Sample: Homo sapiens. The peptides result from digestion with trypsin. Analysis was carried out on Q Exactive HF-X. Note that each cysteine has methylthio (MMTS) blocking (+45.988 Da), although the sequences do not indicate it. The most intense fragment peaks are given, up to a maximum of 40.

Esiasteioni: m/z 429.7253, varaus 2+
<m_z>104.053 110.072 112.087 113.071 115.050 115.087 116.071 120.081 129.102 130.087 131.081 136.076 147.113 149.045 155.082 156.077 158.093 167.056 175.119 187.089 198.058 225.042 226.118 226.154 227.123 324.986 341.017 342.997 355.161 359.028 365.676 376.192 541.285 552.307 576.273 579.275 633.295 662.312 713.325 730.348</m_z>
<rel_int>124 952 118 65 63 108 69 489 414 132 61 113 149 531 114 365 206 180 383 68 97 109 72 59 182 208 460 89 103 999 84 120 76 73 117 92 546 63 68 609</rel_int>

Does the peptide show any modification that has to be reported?
No, none.

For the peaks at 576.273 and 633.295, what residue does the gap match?
Peak-to-peak difference 57.022; matches glycine (G), residue mass 57.021.

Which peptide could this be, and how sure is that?
  KPGAENSR (prob. 0.99)

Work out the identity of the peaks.
immonium R-NH3 112.09, y(1)-NH3 158.09, y(1) 175.12, internal-PGA 226.12, b(2) 226.15, internal-PGAE 355.16, y(7)(2+) 365.68, y(3) 376.19, y(5) 576.27, y(6) 633.30, y(7)-NH3 713.33, y(7) 730.35

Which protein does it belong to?
Sterol carrier protein 2 (SCP2, P22307), residues 26 to 33.